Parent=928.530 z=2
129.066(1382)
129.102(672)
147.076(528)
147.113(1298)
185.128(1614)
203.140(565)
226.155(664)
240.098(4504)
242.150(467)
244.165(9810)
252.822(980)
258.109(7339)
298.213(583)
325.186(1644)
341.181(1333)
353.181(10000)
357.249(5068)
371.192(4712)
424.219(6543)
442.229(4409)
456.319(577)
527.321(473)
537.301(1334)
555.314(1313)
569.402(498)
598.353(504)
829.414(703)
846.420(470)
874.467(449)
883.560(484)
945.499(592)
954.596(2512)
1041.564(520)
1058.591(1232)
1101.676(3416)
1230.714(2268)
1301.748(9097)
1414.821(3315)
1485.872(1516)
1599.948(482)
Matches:
- EQLAIAEFANSLLVIPK [99%]
Modified residues: none
Molecular formula: C86H142N20O25
Share of listed intensity explained: 88%
Bond coverage: 13 of 16
Protein: T-complex protein 1 subunit alpha (NEMVEDRAFT_v1g109595, A7S924)
Organism: Nematostella vectensis
Neutral mass: 1855.045 Da
Order taken from the database: E1-Q2, N10-L12
Assignments:
- y1 +K, 147.113
- y2 +P, 244.165
- y3 +I, 357.249
- y4 +V, 456.319
- y5 +L, 569.402
- y8 +NSL, 883.560
- y9 +A, 954.596
- y10 +F, 1101.676
- y11 +E, 1230.714
- y12 +A, 1301.748
- y13 +I, 1414.821
- y14 +A, 1485.872
- b2 +EQ, 258.109
- b3 +L, 371.192
- b4 +A, 442.229
- b5 +I, 555.314
- y1-H2O, 129.102
- y2-H2O, 226.155
- b2-H2O, 240.098
- b3-H2O, 353.181
- b4-H2O, 424.219
- b5-H2O, 537.301
- a5, 527.321
- internal LA, 185.128
- internal QL, 242.150
- internal LAI, 298.213

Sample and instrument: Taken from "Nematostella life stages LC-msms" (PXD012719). The sample analysed here came from Nematostella vectensis. Digestion: trypsin. MS/MS acquired on Q Exactive. Multiply charged fragments may be listed at their singly charged m/z, since the data were charge-deconvoluted.